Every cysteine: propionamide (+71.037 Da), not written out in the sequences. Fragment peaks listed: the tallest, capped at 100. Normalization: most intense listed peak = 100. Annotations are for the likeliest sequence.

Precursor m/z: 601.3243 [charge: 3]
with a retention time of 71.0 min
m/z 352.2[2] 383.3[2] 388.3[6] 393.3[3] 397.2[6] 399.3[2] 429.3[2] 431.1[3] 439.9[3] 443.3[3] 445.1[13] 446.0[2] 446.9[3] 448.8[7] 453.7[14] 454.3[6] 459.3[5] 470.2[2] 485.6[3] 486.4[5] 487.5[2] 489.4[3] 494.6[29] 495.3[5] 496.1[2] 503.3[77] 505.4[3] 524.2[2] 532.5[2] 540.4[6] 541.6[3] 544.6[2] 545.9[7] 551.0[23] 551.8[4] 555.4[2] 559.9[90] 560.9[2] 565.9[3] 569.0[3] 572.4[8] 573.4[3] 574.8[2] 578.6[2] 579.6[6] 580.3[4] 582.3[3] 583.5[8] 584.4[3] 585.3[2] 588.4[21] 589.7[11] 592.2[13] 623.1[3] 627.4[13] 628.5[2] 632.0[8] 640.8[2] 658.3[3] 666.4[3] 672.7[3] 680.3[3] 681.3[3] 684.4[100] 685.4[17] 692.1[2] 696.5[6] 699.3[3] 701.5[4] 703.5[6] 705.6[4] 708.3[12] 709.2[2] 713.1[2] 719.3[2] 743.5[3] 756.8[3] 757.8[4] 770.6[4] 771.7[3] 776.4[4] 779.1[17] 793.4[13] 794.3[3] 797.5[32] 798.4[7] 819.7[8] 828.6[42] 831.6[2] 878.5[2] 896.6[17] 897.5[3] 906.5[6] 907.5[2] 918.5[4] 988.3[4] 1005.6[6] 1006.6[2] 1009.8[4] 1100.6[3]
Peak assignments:
y3+ 393.3
y4+ 540.4
y5+ 627.4
y6+ 684.4
y7+ 797.5
y8+ 896.6
y8++ 448.8
b4+ 495.3
b6+ 680.3
b7+ 793.4
b8+ 906.5
b8++ 453.7
b9+ 1005.6
b9++ 503.3
b10++ 559.9
b11++ 588.4
b14++ 779.1
b15++ 828.6
y6-H2O+ 666.4
b9-H2O++ 494.6
b10-H2O++ 551.0
b15-H2O++ 819.7
a3+ 352.2
b8-H2O++ or b8-NH3++ 445.1
b4+ M+1 496.1
y4+ M+1 541.6
y5+ M+1 628.5
y6+ M+1 685.4
b7+ M+1 794.3
y7+ M+1 798.4
y8+ M+1 897.5
b8+ M+1 907.5
b9+ M+1 1006.6
Interpretation: QHNDANILVLGSFFVK (99%)
PTMs: none | Chemical formula: C83H128N22O23 | Backbone bonds with an ion: 11 of 15

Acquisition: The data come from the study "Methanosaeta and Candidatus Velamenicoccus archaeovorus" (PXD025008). Conditions of this sample: run type: fraction series; organism: Methanosaeta and Candidatus Velamenicoccus archaeovorus (enrichment culture); material: cells; medium: methanogenic medium with limonene as carbon source; fraction: gel slice 10. Digestion protease: trypsin. Instrument: LTQ Orbitrap Velos, CID. MS2 resolution: low (0.5 m/z tolerance).